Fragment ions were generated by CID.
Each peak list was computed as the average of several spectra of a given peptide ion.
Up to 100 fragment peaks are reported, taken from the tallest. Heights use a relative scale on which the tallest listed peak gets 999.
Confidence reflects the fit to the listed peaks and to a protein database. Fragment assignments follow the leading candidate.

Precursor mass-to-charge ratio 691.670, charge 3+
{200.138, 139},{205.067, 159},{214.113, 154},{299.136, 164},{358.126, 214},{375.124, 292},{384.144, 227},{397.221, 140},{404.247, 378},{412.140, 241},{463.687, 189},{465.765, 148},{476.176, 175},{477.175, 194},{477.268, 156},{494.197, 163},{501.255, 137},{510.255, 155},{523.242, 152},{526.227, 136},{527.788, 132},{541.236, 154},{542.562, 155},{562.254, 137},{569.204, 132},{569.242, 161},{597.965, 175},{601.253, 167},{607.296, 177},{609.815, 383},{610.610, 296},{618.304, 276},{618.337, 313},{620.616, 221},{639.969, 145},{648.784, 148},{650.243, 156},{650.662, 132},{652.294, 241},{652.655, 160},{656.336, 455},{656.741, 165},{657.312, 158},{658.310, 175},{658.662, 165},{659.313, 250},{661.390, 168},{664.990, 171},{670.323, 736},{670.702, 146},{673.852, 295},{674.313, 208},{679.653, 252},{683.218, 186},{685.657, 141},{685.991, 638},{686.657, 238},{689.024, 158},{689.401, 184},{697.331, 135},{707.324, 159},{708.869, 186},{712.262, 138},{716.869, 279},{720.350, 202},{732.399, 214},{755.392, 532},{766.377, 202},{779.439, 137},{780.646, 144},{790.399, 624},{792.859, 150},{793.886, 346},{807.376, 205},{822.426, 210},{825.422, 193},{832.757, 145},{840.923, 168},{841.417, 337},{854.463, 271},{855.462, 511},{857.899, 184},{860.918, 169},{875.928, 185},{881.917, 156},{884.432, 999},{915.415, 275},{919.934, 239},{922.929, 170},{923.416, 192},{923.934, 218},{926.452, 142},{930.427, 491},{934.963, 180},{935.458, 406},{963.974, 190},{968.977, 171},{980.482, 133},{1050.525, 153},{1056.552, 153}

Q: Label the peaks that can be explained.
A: {"404.247": "y4", "618.337": "y6 +DV", "755.392": "y7 +H", "854.463": "y8 +V", "477.268": "y9(2+) +V", "527.788": "y10(2+) +T", "716.869": "y13(2+) +SQY", "790.399": "y14(2+) +F", "840.923": "y15(2+) +T", "884.432": "y16(2+) +S", "934.963": "y17(2+) +T", "200.138": "y2-18", "875.928": "y16-17(2+)", "926.452": "y17-17(2+)", "375.124": "b4-18", "476.176": "b5-18", "670.323": "p-64(3+)", "685.657": "p-18(3+)", "685.991": "p-17(3+)", "526.227": "internal FSQY", "841.417": "y15(2+)+i"}

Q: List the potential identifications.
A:
1. M(+15.99)GTSTFSQYTVVHDVSVAK [99%]

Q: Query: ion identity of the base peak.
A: Ion y16(2+) is the peak at m/z 884.432: the last 16 residues (STFSQYTVVHDVSVAK), charge 2+.

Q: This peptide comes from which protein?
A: Alcohol dehydrogenase class-3 (FDH, P93629), residues 146 to 164.

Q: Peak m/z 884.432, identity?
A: That peak, m/z 884.432, is y16(2+): the last 16 residues (STFSQYTVVHDVSVAK), charge 2+.